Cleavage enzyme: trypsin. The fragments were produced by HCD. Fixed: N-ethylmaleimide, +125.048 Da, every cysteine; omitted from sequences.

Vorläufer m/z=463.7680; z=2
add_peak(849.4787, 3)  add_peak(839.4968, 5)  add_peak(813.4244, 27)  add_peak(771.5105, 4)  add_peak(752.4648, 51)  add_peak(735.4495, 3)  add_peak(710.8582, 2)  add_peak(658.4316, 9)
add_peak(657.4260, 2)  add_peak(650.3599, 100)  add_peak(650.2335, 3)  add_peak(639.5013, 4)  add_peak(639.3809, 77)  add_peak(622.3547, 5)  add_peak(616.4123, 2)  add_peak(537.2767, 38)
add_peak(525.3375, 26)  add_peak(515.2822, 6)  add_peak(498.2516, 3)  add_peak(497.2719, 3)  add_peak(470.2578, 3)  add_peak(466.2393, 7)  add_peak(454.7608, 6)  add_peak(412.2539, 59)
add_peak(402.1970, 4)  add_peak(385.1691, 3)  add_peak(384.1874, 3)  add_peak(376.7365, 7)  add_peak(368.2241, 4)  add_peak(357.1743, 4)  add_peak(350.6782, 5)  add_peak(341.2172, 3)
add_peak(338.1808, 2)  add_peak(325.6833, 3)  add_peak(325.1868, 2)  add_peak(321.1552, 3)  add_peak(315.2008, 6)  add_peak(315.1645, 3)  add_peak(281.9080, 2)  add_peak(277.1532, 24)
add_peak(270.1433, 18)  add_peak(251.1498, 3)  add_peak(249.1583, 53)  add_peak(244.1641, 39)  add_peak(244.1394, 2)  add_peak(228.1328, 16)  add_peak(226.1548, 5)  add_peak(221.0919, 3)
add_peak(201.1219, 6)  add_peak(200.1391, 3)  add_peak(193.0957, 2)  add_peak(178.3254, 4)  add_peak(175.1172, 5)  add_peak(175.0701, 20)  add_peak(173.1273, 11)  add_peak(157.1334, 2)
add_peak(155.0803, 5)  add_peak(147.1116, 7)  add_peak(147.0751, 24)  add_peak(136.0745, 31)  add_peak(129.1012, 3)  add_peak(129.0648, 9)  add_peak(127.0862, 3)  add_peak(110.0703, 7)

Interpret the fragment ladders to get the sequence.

Precursor: m/z 463.7680; charge: 2+; neutral mass: 925.521 Da.

Series: y; read from: C-terminus; start: water plus a proton (19.018):
y1 147.1116: +128.0938 = K
y2 244.1641: +97.0525 = P
y3 315.2008: +71.0367 = A
y4 412.2539: +97.0531 = P
y5 525.3375: +113.0836 = L/I
y6 639.3809: +114.0434 = N
y7 752.4648: +113.0839 = L/I
y8 839.4968: +87.0320 = S
Difference between MH+ and the last y ion: 87.03 = S

b series from the N-terminal end, starting value H+ (1.007):
b2 175.0701: +174.0628 = perhaps S + S
b4 402.1970: +227.1269 = possibly A + R, or L/I + N, or Q + V (order not shown)
b5 515.2822: +113.0852 = L/I

Result: SSLNLPAPK, 925.523 Da (calculated). The masses do not tell L from I, so that choice is not read from the ladders.

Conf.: 99%
Annotated peaks: 129.1012 (y1-H2O); 147.0751 (a2); 147.1116 (y1); 173.1273 (int. SL-CO); 175.0701 (b2); 200.1391 (int. LN-CO); 201.1219 (int. SL); 226.1548 (y2-H2O); 228.1328 (int. LN); 244.1641 (y2); 270.1433 (b3-H2O); 315.1645 (int. SLN); 315.2008 (y3); 325.1868 (int. NLP); 341.2172 (int. LNL); 368.2241 (y7-NH3++); 376.7365 (y7++); 384.1874 (b4-H2O); 385.1691 (b4-NH3); 402.1970 (b4); 412.2539 (y4); 454.7608 (prec-H2O++); 497.2719 (b5-H2O); 498.2516 (b5-NH3); 515.2822 (b5); 525.3375 (y5); 622.3547 (y6-NH3); 639.3809 (y6); 752.4648 (y7); 839.4968 (y8)